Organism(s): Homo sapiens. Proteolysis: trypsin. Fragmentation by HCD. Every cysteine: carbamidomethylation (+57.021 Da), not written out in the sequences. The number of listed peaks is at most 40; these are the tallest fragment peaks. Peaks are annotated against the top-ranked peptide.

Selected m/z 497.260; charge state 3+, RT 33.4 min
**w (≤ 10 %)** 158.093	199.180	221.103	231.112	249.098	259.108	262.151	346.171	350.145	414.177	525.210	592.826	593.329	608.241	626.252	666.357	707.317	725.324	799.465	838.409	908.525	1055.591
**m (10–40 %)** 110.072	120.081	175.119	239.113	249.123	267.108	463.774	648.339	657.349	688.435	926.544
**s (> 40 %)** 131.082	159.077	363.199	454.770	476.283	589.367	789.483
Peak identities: {"175.119": "y1", "262.151": "y2", "363.199": "y3", "476.283": "y4", "589.367": "y5", "688.435": "y6", "789.483": "y7", "926.544": "y8", "463.774": "y8^2+", "1055.591": "y9", "666.357": "y11^2+", "159.077": "b2", "158.093": "y1-NH3", "346.171": "y3-NH3", "908.525": "y8-H2O", "454.770": "y8-H2O^2+", "592.826": "y10-H2O^2+", "657.349": "y11-H2O^2+", "131.082": "a2", "221.103": "internal HT-H2O", "239.113": "internal HT", "249.098": "internal EH-H2O", "267.108": "internal EH", "414.177": "internal FEH", "110.072": "H immonium", "120.081": "F immonium", "593.329": "y10-H2O^2+ 13C"}
What it could be:
1. SAQ(+0.98)FEHTVLITSR	very strong, 99%
PTMs: deamidation on Q3 | Elemental formula: C65H104N18O22 | Share of listed intensity explained: 86% | Cleavages seen: 10 of 12 | Protein: Methionine aminopeptidase 1D, mitochondrial (METAP1D, Q6UB28) | Taxon: Homo sapiens | Neutral mass: 1488.758 Da | Residues whose order the peaks leave open: S1-A2, Q3-F4